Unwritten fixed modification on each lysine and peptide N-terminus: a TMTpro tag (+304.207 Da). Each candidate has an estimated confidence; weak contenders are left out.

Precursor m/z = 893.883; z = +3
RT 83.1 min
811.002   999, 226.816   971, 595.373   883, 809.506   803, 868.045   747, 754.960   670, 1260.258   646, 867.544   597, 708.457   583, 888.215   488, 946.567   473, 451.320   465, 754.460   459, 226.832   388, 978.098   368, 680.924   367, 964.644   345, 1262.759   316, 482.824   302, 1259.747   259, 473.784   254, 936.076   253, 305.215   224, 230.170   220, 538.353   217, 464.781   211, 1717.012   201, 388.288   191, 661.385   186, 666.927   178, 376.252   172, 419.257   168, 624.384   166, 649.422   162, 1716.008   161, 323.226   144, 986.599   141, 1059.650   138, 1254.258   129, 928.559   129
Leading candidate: NLKPEGIFLLHTIGSK (99%)
Mods: only the fixed ones | Chemical formula: C106[13C]21H210N24[15N]6O31 | Intensity explained: 71% | Backbone bonds with an ion: 12 of 15 | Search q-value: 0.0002 | Measured neutral mass: 2678.627 Da | Residues whose order the peaks leave open: L2-K3, P4-G6
Interpreted peaks:
811.002  b9++
595.373  y3
809.506  y5
868.045  b10++ 13C
754.960  b8++ 13C
867.544  b10++
708.457  y4
888.215  p-NH3+++
946.567  y6
451.320  y1
754.460  b8++
680.924  b7++
964.644  b3
482.824  b3++
473.784  y6++
936.076  b11++
305.215  whole tag
538.353  y2
464.781  y6-H2O++
1717.012  y13 13C
419.257  b1
624.384  b6++
1716.008  y13
986.599  b12++
1059.650  y7
928.559  y6-H2O

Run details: The sample was digested using trypsin. The data come from Orbitrap Fusion Lumos.